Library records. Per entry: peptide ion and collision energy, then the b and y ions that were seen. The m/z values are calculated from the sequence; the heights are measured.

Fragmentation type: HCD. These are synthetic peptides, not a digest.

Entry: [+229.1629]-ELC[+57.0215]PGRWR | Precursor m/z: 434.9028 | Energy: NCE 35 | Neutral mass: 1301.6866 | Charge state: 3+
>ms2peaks
175.1190 : 42 <y1+>, 259.1533 : 1 <y3++>, 287.6641 : 1 <y4++>, 336.1904 : 22 <y5++>
359.2128 : 100 <b1+>, 361.1983 : 19 <y2+>, 416.2057 : 15 <y6++>, 471.7551 : 14 <b6++>
472.2969 : 99 <b2+>, 472.7478 : 34 <y7++>, 632.3275 : 33 <b3+>, 671.3736 : 16 <y5+>
786.4017 : 5 <b5+>, 831.4042 : 6 <y6+>, 944.4883 : 5 <y7+>
//

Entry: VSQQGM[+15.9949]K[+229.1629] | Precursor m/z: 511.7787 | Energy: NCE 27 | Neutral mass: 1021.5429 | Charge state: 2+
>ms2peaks
187.1077 : 8 <b2+>, 315.1663 : 9 <b3+>, 354.6992 : 22 <y4++>, 376.2757 : 40 <y1+>
418.7285 : 69 <y5++>, 443.2249 : 19 <b4+>, 462.2445 : 67 <y6++>, 523.3112 : 19 <y2+>
580.3326 : 100 <y3+>, 708.3912 : 60 <y4+>
//

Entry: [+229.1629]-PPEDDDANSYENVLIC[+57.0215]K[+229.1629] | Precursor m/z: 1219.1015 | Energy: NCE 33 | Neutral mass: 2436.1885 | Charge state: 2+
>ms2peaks
327.2230 : 5 <b1+>, 376.2757 : 42 <y1+>, 536.3064 : 100 <y2+>, 553.3184 : 19 <b3+>
649.3904 : 62 <y3+>, 668.3453 : 61 <b4+>, 762.4745 : 53 <y4+>, 783.3722 : 43 <b5+>
861.5429 : 15 <y5+>, 898.3992 : 67 <b6+>, 969.4363 : 17 <b7+>, 975.5859 : 24 <y6+>
1083.4792 : 26 <b8+>, 1170.5112 : 21 <b9+>, 1267.6918 : 8 <y8+>, 1333.5746 : 11 <b10+>
1354.7238 : 10 <y9+>, 1462.6172 : 16 <b11+>, 1468.7667 : 5 <y10+>, 1539.8038 : 15 <y11+>
1576.6600 : 22 <b12+>, 1654.8308 : 9 <y12+>, 1675.7285 : 17 <b13+>, 1769.8578 : 8 <y13+>
1788.8125 : 14 <b14+>, 1884.8846 : 3 <y14+>, 1901.8966 : 8 <b15+>
//

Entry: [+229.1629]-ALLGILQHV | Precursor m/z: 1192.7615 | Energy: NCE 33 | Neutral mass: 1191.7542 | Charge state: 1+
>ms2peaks
255.1452 : 17 <y2+>, 301.2073 : 17 <b1+>, 383.2037 : 6 <y3+>, 414.2914 : 33 <b2+>
496.2878 : 10 <y4+>, 527.3754 : 41 <b3+>, 584.3969 : 76 <b4+>, 666.3933 : 14 <y6+>
697.4810 : 100 <b5+>, 779.4774 : 8 <y7+>, 810.5651 : 74 <b6+>, 892.5615 : 6 <y8+>
938.6236 : 82 <b7+>, 1075.6825 : 27 <b8+>
//

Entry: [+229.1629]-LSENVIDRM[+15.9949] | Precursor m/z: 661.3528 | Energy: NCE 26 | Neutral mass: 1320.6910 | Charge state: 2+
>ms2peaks
166.0532 : 15 <y1+>, 322.1544 : 70 <y2+>, 343.2543 : 34 <b1+>, 430.2863 : 6 <b2+>
437.1813 : 5 <y3+>, 550.2654 : 6 <y4+>, 559.3289 : 22 <b3+>, 578.8298 : 65 <b8++>
649.3338 : 4 <y5+>, 673.3718 : 19 <b4+>, 763.3767 : 19 <y6+>, 772.4402 : 33 <b5+>
885.5243 : 38 <b6+>, 892.4193 : 7 <y7+>, 979.4513 : 31 <y8+>, 1000.5513 : 100 <b7+>
//

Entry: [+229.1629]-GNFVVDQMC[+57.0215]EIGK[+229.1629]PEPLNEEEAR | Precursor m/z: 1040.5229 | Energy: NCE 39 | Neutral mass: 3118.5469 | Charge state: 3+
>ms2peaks
175.1190 : 68 <y1+>, 246.1561 : 100 <y2+>, 287.1917 : 29 <b1+>, 375.1987 : 31 <y3+>
401.2346 : 57 <b2+>, 479.2354 : 1 <y8++>, 504.2412 : 28 <y4+>, 548.3030 : 87 <b3+>
633.2839 : 10 <y5+>, 647.3714 : 85 <b4+>, 746.4398 : 38 <b5+>, 747.3268 : 10 <y6+>
770.9120 : 8 <y11++>, 799.4228 : 14 <y12++>, 855.9648 : 11 <y13++>, 861.4668 : 78 <b6+>
920.4861 : 4 <y14++>, 957.4636 : 66 <y8+>, 969.0049 : 22 <b13++>, 989.5254 : 25 <b7+>
1000.5015 : 4 <y15++>, 1017.5312 : 1 <b14++>, 1066.0217 : 3 <y16++>, 1082.0526 : 8 <b15++>
1086.5062 : 5 <y9+>, 1120.5658 : 10 <b8+>, 1130.0510 : 8 <y17++>, 1183.5590 : 85 <y10+>
1187.5645 : 4 <y18++>, 1237.0986 : 4 <y19++>, 1244.1425 : 1 <b18++>, 1280.5964 : 5 <b9+>
1286.6328 : 2 <y20++>, 1409.6390 : 8 <b10+>, 1473.2249 : 1 <b22++>, 1522.7231 : 3 <b11+>
1540.8169 : 2 <y11+>, 1579.7446 : 2 <b12+>, 1597.8383 : 6 <y12+>
//

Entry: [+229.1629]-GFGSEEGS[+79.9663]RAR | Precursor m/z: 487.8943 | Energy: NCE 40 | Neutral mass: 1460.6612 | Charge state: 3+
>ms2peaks
175.1190 : 100 <y1+>, 201.6322 : 6 <y3++>, 246.1561 : 27 <y2+>, 287.1917 : 13 <b1+>
434.2601 : 24 <b2+>, 491.2816 : 53 <b3+>, 578.3136 : 48 <b4+>, 707.3562 : 33 <b5+>
836.3987 : 13 <b6+>
//

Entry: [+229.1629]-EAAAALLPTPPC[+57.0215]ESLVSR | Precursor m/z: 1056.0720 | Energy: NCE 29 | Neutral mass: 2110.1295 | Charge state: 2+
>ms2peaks
175.1190 : 3 <y1+>, 262.1510 : 1 <y2+>, 359.2128 : 8 <b1+>, 430.2499 : 9 <b2+>
501.2870 : 13 <b3+>, 522.7607 : 2 <y9++>, 561.3355 : 5 <y5+>, 572.3242 : 20 <b4+>
643.3613 : 36 <b5+>, 690.3781 : 1 <y6+>, 756.4453 : 54 <b6+>, 869.5294 : 62 <b7+>
947.4615 : 2 <y8+>, 1044.5143 : 21 <y9+>, 1067.6299 : 10 <b9+>, 1145.5619 : 3 <y10+>
1242.6147 : 100 <y11+>, 1355.6987 : 25 <y12+>, 1468.7828 : 15 <y13+>, 1539.8199 : 13 <y14+>
1610.8571 : 9 <y15+>, 1681.8942 : 5 <y16+>, 1752.9313 : 6 <y17+>
//

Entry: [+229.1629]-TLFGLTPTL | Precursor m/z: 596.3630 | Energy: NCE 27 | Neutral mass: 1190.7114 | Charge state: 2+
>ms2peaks
233.1496 : 8 <y2+>, 330.2024 : 87 <y3+>, 431.2500 : 8 <y4+>, 444.3019 : 2 <b2+>
591.3704 : 4 <b3+>, 648.3918 : 6 <b4+>, 761.4759 : 24 <b5+>, 862.5236 : 100 <b6+>
1060.6240 : 1 <b8+>
//